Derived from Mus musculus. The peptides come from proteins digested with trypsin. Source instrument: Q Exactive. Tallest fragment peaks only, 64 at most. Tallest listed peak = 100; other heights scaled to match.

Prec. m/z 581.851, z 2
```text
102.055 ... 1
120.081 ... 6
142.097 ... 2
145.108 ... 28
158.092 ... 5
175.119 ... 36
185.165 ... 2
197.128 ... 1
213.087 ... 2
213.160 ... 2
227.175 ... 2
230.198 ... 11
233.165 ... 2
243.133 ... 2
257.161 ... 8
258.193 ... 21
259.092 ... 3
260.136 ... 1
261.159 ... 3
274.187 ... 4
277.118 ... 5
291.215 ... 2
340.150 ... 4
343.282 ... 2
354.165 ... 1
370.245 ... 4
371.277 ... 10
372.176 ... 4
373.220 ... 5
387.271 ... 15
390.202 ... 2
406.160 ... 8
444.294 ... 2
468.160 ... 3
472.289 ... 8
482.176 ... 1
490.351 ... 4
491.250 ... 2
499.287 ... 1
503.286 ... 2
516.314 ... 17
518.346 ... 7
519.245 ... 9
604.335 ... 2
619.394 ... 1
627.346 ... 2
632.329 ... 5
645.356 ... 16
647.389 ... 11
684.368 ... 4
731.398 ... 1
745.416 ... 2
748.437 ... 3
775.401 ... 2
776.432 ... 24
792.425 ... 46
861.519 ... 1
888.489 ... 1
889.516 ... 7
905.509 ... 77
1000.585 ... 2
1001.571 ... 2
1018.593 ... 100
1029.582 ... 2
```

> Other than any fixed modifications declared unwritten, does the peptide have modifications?
Affirmative: an iTRAQ 4-plex tag on the N-terminus.

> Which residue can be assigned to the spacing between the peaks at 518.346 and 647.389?
gap=129.043; residue=glutamate (E); residue mass=129.043

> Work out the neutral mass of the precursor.
Neutral mass: 1161.687 Da; formula: (m/z − 1.00728) × 2.

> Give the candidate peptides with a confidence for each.
[+144.1021]-LLFEELVR
Reliability: 0.99

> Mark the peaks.
175.119,y1 +R
274.187,y2 +V
387.271,y3 +L
516.314,y4 +E
645.356,y5 +E
792.425,y6 +F
905.509,y7 +L
258.193,b1 +[+144.1021]-L
371.277,b2 +L
518.346,b3 +F
647.389,b4 +E
776.432,b5 +E
889.516,b6 +L
158.092,y1-NH3
257.161,y2-NH3
370.245,y3-NH3
499.287,y4-NH3
627.346,y5-H2O
775.401,y6-NH3
888.489,y7-NH3
230.198,a1
343.282,a2
490.351,a3
619.394,a4
748.437,a5
861.519,a6
185.165,internal-LV-CO
213.160,internal-LV
233.165,internal-LF-CO
243.133,internal-EL
259.092,internal-EE
261.159,internal-LF
277.118,internal-FE
354.165,internal-EEL-H2O
372.176,internal-EEL
390.202,internal-LFE
406.160,internal-FEE
519.245,internal-LFEE
102.055,immonium E
120.081,immonium F
145.108,tag ion